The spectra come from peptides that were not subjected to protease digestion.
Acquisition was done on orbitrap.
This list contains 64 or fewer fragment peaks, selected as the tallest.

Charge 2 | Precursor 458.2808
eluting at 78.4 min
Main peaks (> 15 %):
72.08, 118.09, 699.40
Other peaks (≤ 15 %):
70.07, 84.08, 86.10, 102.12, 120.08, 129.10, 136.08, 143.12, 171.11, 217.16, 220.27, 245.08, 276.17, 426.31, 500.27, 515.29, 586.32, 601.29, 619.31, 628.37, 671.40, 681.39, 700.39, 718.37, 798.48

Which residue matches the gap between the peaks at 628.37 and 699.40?
The observed gap, 71.03, agrees with the residue mass of alanine (A), 71.04.

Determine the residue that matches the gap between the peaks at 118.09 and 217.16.
A residue mass of 99.07, that of valine (V), matches the observed gap of 99.07.

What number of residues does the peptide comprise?
Its length is 9 residues.

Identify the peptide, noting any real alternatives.
1. KADSLLAVV	98%

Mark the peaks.
imm V = 72.08, imm K-NH3 = 84.08, imm L/I = 86.10, y1+ = 118.09, int. AV-CO = 143.12, int. AV = 171.11, y2+ = 217.16, b5+ = 515.29, b6+ = 628.37, b7-H2O+ = 681.39, b7+ = 699.40, b8+ = 798.48